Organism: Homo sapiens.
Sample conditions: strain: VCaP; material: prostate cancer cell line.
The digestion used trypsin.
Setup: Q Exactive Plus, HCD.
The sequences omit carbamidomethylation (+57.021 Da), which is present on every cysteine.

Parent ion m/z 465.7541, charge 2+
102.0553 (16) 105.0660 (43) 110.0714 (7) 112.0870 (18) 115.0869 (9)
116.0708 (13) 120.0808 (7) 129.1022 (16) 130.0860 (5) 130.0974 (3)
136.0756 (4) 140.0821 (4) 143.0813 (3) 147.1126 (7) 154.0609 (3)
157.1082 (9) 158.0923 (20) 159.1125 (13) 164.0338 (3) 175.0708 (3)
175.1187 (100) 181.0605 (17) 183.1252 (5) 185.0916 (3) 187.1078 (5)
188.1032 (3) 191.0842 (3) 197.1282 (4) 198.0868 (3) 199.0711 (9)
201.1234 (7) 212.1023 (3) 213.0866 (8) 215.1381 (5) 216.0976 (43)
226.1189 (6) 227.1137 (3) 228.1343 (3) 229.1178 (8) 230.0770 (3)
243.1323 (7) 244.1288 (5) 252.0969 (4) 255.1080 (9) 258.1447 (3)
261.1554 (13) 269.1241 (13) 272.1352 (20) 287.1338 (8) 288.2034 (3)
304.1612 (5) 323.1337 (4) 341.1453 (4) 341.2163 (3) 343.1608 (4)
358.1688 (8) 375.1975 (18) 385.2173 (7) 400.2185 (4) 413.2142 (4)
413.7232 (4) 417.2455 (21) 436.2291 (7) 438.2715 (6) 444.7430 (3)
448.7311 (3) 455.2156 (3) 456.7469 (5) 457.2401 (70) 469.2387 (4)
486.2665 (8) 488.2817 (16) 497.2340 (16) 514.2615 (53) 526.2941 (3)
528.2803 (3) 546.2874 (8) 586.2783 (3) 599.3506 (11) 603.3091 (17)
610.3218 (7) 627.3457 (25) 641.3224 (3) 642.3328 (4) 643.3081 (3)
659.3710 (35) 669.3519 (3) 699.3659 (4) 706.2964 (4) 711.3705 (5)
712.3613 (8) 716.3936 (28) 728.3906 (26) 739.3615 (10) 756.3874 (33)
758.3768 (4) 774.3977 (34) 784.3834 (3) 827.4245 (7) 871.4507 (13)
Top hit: RDLEIER 0.95
Formula: C38H67N13O14 | Monoisotopic mass: 929.4930 Da | Error: +0.6 ppm | Explained intensity: 55% | Observed mass: 929.494 Da | Order not shown by the fragments: none
Annotation: 175.1187 y1, 304.1612 y2, 417.2455 y3, 546.2874 y4, 659.3710 y5, 774.3977 y6, 272.1352 b2, 385.2173 b3, 514.2615 b4, 627.3457 b5, 756.3874 b6, 157.1082 y1-18, 158.0923 y1-17, 287.1338 y2-17, 400.2185 y3-17, 528.2803 y4-18, 255.1080 b2-17, 497.2340 b4-17, 610.3218 b5-17, 739.3615 b6-17, 486.2665 a4, 599.3506 a5, 728.3906 a6, 456.7469 prec-18^2+, 457.2401 prec-17^2+, 201.1234 int DL-28, 215.1381 int LE-28, 229.1178 int DL, 243.1323 int LE, 102.0553 imm(E), 112.0870 imm(R-17)